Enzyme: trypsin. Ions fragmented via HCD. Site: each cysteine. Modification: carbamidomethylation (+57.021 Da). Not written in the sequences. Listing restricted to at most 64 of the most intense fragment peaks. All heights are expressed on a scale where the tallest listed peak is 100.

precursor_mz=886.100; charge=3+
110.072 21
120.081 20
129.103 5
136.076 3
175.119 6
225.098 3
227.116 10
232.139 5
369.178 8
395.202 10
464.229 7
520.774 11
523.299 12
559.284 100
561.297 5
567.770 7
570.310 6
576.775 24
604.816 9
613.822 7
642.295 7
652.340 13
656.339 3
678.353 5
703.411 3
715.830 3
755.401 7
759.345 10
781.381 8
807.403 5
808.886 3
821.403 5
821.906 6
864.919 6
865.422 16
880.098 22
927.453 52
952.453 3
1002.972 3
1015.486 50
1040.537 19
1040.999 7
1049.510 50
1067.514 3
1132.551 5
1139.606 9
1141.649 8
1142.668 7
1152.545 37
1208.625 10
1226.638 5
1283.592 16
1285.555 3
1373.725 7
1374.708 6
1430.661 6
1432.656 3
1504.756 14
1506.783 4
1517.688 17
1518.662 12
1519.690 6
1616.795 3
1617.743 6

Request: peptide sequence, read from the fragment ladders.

Since the precursor at m/z 886.100 has charge 3+, its neutral mass is 2655.278 Da.

y series, C-terminal residue first, counted from water plus a proton (19.018):
y1 175.119: +156.101 = R
y2 232.139: +57.020 = G
y3 395.202: +163.063 = Y
y4 523.299: +128.097 = K
y5 652.340: +129.041 = E
y6 781.381: +129.041 = E
y8 1015.486: +234.105 = perhaps A + Y, or F + S, or H + P (order unknown)
y9 1152.545: +137.059 = H
y10 1283.592: +131.047 = M
y11 1430.661: +147.069 = F
y12 1517.688: +87.027 = S
Last y ion to MH+: 1138.60 = a gap that this step does not resolve

b-ion series, N-terminus onward, starting at 1.007 (a proton):
b 559.284: +558.277 = a gap that this step does not resolve
b 656.339: +97.055 = P
b 755.401: +99.062 = V
b 927.453: +172.052 = perhaps D + G (order unknown)
b 1040.537: +113.084 = L/I
b 1139.606: +99.069 = V
b 1226.638: +87.032 = S
b 1373.725: +147.087 = F
b 1504.756: +131.031 = M

Sequence with mass gaps: {558.277}PV{172.052}LVSFMH{234.105}EEKYGR. L is written for L/I.

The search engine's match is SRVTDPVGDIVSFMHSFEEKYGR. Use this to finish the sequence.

The gap of 558.277 is SRVTD, calculated 558.276.
The gap of 172.052 is GD, calculated 172.048.
The gap of 234.105 is SF, calculated 234.100.
Peptide mass: 2655.275 Da (calculated).

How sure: 99%
Fragment ions: {"b(5)": 559.28, "b(9)": 927.45, "y(8)": 1015.49, "y(18)++": 1049.51, "y(9)": 1152.55, "y(9)++": 576.78, "p-H2O+++": 880.10, "imm(H)": 110.07, "imm(F)": 120.08, "b(10)": 1040.54, "y(12)": 1517.69, "y(10)": 1283.59, "y(14)++": 865.42, "b(14)": 1504.76, "y(5)": 652.34, "y(4)": 523.30, "b(10)++": 520.77, "y(3)": 395.20, "y(12)++": 759.35, "b(12)-H2O": 1208.63, "b(2)-NH3": 227.12, "b(11)": 1139.61, "b(12)-H2O++": 604.82, "y(6)": 781.38, "internal-DPVG": 369.18, "b(9)++": 464.23, "y(10)++": 642.30, "y(9)-H2O++": 567.77, "b(12)++": 613.82, "b(13)": 1373.73, "b(7)": 755.40, "y(18)-NH3++": 1041.00, "y(1)": 175.12, "b(15)++ 13C": 821.91, "b(11)++": 570.31, "b(16)++": 864.92, "y(11)": 1430.66, "b(11)-H2O++": 561.30, "y(2)": 232.14, "b(12)": 1226.64, "b(13)-H2O++": 678.35, "b(15)++": 821.40, "imm(Y)": 136.08, "y(13)++": 808.89, "b(6)": 656.34, "b(18)++": 1002.97, "y(11)++": 715.83, "internal-HS": 225.10, "b(19)++": 1067.51}